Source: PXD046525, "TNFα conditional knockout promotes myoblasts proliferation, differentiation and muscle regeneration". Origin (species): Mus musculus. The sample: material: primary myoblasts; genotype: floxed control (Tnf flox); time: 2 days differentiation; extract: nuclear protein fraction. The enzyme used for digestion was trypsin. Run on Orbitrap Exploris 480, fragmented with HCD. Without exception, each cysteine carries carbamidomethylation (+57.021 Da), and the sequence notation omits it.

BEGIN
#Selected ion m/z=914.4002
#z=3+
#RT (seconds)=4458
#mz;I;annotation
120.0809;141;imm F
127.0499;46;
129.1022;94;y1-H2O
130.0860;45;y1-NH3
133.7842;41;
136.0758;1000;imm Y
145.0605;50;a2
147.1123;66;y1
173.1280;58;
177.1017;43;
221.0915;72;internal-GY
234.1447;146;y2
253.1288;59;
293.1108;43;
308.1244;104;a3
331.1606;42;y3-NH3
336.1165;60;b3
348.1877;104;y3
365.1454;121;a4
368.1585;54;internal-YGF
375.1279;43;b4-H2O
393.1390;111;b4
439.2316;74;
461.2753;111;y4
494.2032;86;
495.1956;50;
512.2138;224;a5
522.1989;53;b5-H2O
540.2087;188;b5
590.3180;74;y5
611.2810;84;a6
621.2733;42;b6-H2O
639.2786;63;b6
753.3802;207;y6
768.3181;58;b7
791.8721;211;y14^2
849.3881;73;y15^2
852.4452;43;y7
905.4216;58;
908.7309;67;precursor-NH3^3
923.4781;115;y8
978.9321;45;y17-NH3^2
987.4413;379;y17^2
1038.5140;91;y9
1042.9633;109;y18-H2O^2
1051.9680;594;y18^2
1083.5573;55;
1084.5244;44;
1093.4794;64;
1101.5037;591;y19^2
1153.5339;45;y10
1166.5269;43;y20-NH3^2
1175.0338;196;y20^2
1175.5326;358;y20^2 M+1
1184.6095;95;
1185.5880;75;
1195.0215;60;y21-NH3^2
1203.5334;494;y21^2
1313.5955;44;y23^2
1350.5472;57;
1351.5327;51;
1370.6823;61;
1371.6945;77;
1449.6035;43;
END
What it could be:
  N(deam)GYGFVEFEDSRDADDAVYELNSK, secure, 98%
PTMs: deamidation on N1 | Chemical formula: C119H169N29O46 | Precursor mass error: +0.4 ppm | Matched intensity: 85% | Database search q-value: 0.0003 | Protein: Serine/arginine-rich splicing factor 6 (Srsf6, Q3TWW8) | Species: Mus musculus